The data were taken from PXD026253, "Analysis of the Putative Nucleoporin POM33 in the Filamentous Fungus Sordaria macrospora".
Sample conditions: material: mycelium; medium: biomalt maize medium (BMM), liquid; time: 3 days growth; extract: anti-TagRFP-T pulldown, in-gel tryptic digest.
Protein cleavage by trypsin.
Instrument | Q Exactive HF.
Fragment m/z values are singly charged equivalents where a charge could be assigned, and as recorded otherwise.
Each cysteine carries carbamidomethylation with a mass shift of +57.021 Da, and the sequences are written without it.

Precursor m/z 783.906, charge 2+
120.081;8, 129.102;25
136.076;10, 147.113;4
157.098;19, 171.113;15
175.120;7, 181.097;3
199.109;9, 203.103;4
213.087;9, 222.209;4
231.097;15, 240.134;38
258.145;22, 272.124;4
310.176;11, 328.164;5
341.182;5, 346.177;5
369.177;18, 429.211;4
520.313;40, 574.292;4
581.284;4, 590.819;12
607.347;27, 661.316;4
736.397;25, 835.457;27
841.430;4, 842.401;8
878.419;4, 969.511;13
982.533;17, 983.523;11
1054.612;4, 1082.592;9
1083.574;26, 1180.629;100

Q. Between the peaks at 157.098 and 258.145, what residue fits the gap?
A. The difference is 101.047, which corresponds to threonine (T), residue mass 101.048.

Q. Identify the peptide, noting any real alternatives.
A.
- GVTEPTFVESPLYK 99%

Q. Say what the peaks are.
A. 147.11 (y_1); 310.18 (y_2); 520.31 (y_4); 607.35 (y_5); 835.46 (y_7); 982.53 (y_8); 1083.57 (y_9); 1180.63 (y_10); 590.82 (y_10(2+)); 157.10 (b_2); 258.15 (b_3); 240.13 (b_3-18); 369.18 (b_4-18); 129.10 (a_2); 171.11 (int PT-28); 181.10 (int PT-18); 199.11 (int PT); 203.10 (int TE-28); 213.09 (int TE-18); 231.10 (int TE); 328.16 (int PTF-18); 346.18 (int PTF); 574.29 (int PTFVE); 661.32 (int PTFVES); 120.08 (F immonium); 136.08 (Y immonium)

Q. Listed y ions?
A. y1, y2, y4, y5, y7, y8, y9 and y10.